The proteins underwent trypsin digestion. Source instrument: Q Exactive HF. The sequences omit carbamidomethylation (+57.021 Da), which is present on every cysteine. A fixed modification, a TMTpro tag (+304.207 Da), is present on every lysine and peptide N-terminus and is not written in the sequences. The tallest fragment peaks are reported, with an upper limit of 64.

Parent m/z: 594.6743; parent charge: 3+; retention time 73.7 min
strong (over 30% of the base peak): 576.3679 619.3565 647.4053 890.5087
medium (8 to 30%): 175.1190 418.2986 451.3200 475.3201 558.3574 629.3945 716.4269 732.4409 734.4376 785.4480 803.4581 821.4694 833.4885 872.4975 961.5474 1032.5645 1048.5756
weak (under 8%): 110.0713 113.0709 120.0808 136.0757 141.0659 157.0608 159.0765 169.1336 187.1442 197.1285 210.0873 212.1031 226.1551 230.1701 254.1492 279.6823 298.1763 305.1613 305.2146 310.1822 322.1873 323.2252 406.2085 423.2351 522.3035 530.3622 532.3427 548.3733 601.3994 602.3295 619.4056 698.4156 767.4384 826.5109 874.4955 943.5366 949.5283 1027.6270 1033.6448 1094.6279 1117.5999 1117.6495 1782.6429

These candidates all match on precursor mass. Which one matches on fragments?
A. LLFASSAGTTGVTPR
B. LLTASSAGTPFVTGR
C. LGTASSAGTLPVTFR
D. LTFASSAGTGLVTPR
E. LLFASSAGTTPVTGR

Option C, LGTASSAGTLPVTFR. Series b and y, matched ions: 2 for A, 2 for B, 18 for C, 2 for D and 2 for E.

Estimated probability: 99%
Fragment ions: y5 (619.3565); y8 (890.5087); b3 (576.3679); b4 (647.4053); b6-H2O (803.4581); b5-H2O (716.4269); b3-H2O (558.3574); b4-H2O (629.3945); b5 (734.4376); y8-H2O (872.4975); y6 (732.4409); b9-H2O (1032.5645); b1 (418.2986); y7 (833.4885); b2 (475.3201); y9 (961.5474); y1 (175.1190); b6 (821.4694); y10 (1048.5756); y5^2+ (310.1822); y5-NH3 (602.3295); imm(F) (120.0808); PV-CO internal (169.1336); y3 (423.2351); y4 (522.3035); b8 (949.5283); y9-H2O (943.5366); a3 (548.3733); cleaved tag (305.2146); GT internal (159.0765); y3-NH3 (406.2085); PV internal (197.1285); PVT internal (298.1763); b7-H2O (874.4955); GT-H2O internal (141.0659); a4 (619.4056); y2-NH3 (305.1613); y11-H2O (1117.5999); y2 (322.1873)